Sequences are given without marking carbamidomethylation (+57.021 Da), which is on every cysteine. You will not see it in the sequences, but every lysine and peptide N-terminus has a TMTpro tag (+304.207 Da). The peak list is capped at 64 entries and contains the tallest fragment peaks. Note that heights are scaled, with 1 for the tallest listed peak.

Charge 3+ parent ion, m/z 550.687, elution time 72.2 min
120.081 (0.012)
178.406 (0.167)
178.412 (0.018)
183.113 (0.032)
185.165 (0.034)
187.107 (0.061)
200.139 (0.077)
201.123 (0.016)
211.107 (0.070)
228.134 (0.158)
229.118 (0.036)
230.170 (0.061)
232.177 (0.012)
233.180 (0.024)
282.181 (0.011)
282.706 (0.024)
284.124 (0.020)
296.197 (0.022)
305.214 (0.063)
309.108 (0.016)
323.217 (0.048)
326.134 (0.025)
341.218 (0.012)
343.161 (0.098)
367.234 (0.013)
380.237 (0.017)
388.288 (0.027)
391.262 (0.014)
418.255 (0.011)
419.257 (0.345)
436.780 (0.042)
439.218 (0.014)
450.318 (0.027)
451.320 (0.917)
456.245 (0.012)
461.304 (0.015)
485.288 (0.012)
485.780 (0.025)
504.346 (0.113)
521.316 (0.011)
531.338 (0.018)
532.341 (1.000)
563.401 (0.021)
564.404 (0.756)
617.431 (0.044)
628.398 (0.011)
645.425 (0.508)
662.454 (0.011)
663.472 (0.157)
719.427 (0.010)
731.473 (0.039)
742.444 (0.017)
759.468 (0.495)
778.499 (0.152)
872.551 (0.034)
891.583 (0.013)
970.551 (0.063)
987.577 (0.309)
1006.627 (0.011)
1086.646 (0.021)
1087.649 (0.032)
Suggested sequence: NLLNLDVIK [very high]
Mods: only the fixed ones
Explained intensity: 85%
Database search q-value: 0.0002
Protein: WD repeat-containing protein 36 (WDR36, Q8NI36)
Residues: 708-716
Species: Homo sapiens
Order not fixed by the main ion series: none
Fragment annotation:
ion	m/z
int. LN-CO	200.139
int. LD-CO	201.123
int. LN	228.134
int. LD	229.118
y2^2+	282.706
tag ion	305.214
int. LLN	341.218
int. NLD	343.161
a1	391.262
b1	419.257
y1	451.320
int. LNLD	456.245
a2	504.346
b2	532.341
y2	564.404
a3	617.431
b3-NH3	628.398
b3	645.425
y3	663.472
a4	731.473
b4-NH3	742.444
b4	759.468
y4	778.499
b5	872.551
y5	891.583
b6-NH3	970.551
b6	987.577
b7	1086.646

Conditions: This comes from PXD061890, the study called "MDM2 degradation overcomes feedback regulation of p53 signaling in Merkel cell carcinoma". The analysed material came from Homo sapiens. The study tests whether degrading MDM2 (KTX-049, KT-253) activates p53 more potently than inhibiting it (DS-3032) in Merkel cell carcinoma. In this dataset, virus-positive MCC cell lines MKL-1 and WaGa were treated in triplicate with DMSO, KTX-049 or DS-3032 for 1 or 24 h. Their proteomes were profiled by TMT multiplexing, with each run being one fraction of a cell-line plex. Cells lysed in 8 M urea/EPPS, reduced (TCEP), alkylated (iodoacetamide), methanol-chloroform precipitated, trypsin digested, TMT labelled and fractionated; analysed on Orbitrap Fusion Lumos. Digest: trypsin. Mass spectrometer Orbitrap Fusion Lumos, fragmentation HCD.